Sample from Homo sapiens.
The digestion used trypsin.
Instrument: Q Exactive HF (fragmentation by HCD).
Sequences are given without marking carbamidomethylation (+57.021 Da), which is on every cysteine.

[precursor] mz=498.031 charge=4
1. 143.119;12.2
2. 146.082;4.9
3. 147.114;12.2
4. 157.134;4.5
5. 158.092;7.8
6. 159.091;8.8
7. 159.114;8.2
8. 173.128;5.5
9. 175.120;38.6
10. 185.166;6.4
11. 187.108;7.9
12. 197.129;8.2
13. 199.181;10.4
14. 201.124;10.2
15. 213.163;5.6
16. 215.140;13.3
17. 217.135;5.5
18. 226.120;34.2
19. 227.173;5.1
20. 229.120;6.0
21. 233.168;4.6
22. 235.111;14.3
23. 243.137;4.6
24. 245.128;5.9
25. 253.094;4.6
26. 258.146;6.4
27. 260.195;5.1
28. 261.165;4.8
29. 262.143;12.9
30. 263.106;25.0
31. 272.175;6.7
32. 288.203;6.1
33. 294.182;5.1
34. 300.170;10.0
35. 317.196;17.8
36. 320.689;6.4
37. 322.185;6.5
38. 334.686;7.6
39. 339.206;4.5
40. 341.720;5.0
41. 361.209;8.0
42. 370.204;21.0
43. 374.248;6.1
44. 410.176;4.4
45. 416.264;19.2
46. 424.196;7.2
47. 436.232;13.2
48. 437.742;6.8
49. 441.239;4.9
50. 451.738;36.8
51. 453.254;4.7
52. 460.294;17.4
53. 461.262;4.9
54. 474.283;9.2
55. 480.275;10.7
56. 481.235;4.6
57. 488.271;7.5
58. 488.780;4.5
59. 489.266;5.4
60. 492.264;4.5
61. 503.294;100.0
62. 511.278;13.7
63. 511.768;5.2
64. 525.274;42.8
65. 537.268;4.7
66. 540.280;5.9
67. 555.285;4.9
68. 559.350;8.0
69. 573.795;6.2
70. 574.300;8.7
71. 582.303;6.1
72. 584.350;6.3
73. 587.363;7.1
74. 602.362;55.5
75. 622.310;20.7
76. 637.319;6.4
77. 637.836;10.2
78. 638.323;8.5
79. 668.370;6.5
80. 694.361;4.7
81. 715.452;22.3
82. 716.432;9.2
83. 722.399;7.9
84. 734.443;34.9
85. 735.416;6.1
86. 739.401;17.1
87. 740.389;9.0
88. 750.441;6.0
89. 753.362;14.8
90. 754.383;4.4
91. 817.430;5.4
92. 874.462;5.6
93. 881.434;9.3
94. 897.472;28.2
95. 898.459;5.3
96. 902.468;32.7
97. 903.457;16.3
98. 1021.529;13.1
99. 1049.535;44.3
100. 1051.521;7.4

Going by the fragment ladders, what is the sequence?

The neutral mass calculated from the precursor m/z 498.031 and charge 4+ is 1988.095 Da.

With water plus a proton (19.018) as the starting point, the y ladder from the C-terminus reads:
y1 175.120: +156.102 = R
y3 317.196: +142.076 = a gap consistent with A + A
y4 416.264: +99.068 = V
y5 503.294: +87.030 = S
y6 602.362: +99.068 = V
y7 715.452: +113.090 = L/I
From the last y ion to the whole peptide (MH+): 1273.65 = residues left unassigned

The b series goes from the N-terminus, and its starting value is a proton (1.007):
b(n) 441.239: +440.232 = residues left unassigned
b(n) 555.285: +114.046 = N
b(n) 668.370: +113.085 = L/I
b(n) 739.401: +71.031 = A
b(n) 902.468: +163.067 = Y
b(n) 1049.535: +147.067 = F

Between the cleavages of b 1049.535 and y 715.452, by the precursor mass: 225.12 = possibly P + Q (order not shown)

These singly charged ions give only part of the sequence: [440.232]NLAYF[225.12]LVSV[142.076]R. Read L as L or I.

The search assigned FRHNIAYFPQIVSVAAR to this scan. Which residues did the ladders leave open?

FRH weighs 440.228, for the gap of 440.232.
PQ weighs 225.111, for the gap of 225.12.
AA weighs 142.074, for the gap of 142.076.
Its calculated mass is 1988.074 Da, and the precursor gives 1988.095.

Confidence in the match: very strong, 99%
Peak assignments: {"158.092": "y1-NH3", "159.114": "int. VS-CO", "175.120": "y1", "185.166": "int. IV-CO", "187.108": "int. VS", "213.163": "int. IV", "217.135": "int. FP-CO", "226.120": "int. PQ", "235.111": "int. AY", "245.128": "int. FP", "258.146": "int. SVA", "300.170": "y3-NH3", "317.196": "y3", "334.686": "b5++", "339.206": "int. PQI", "370.204": "b6++", "416.264": "y4", "436.232": "int. HNIA", "441.239": "b3", "451.738": "b7++", "461.262": "y16++++", "503.294": "y5", "525.274": "b8++", "537.268": "b4-H2O", "555.285": "b4", "573.795": "b9++", "574.300": "b9++ isotope", "584.350": "y6-H2O", "602.362": "y6", "637.836": "b10++", "668.370": "b5", "694.361": "b11++", "715.452": "y7", "739.401": "b6", "902.468": "b7", "1049.535": "b8"}